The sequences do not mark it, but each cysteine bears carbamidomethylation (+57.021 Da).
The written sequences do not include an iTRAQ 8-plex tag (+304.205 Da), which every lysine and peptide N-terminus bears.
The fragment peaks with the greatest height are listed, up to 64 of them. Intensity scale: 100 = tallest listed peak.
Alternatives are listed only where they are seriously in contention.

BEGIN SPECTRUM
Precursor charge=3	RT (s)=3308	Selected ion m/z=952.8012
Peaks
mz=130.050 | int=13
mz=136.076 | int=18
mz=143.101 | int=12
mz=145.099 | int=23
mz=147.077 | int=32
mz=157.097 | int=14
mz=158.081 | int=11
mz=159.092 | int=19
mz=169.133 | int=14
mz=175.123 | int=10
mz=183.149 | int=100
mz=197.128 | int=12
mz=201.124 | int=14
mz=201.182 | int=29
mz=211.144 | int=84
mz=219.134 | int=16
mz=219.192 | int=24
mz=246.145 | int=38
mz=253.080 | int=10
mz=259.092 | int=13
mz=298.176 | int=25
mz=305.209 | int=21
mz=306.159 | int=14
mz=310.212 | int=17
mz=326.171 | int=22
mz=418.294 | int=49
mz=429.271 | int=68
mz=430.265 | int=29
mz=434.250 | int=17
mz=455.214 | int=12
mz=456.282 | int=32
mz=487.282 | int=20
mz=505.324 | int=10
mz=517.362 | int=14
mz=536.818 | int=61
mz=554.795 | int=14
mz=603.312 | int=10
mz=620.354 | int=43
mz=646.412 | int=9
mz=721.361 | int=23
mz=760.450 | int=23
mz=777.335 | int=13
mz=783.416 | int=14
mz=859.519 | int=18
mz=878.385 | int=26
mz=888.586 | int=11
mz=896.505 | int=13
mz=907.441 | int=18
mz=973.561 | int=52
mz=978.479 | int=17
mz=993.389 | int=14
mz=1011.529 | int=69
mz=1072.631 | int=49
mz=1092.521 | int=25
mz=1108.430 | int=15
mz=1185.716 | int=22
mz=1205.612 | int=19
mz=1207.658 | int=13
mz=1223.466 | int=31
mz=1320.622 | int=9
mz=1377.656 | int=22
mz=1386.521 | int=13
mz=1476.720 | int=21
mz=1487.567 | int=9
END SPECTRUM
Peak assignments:
mz,ion
306.159,y_2 +MR
777.335,y_7
878.385,y_8 +T
1108.430,y_10 +DD
1223.466,y_11 +N[Deamidated]
1386.521,y_12 +Y
1487.567,y_13 +T
418.294,b_1 +I
517.362,b_2 +V
646.412,b_3 +E
760.450,b_4 +N
859.519,b_5 +V
973.561,b_6 +N
1072.631,b_7 +V
1185.716,b_8 +I
136.076,Imm-Y
Best match: IVENVNVIIATYN[Deamidated]DDTGPMGEMR - 98%
Monoisotopic mass: 2855.3988 Da | Precursor error: -6.0 ppm | Share of listed intensity explained: 24% | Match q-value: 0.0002 | Residues whose order the peaks leave open: I9-A10, G17-E21, M22-R23

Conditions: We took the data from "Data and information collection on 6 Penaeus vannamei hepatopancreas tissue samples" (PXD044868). organism=Penaeus vannamei. The sample: material: hepatopancreas; treatment: white spot syndrome virus infection; time: 12 h post infection. Digested with trypsin. Instrument = Q Exactive HF.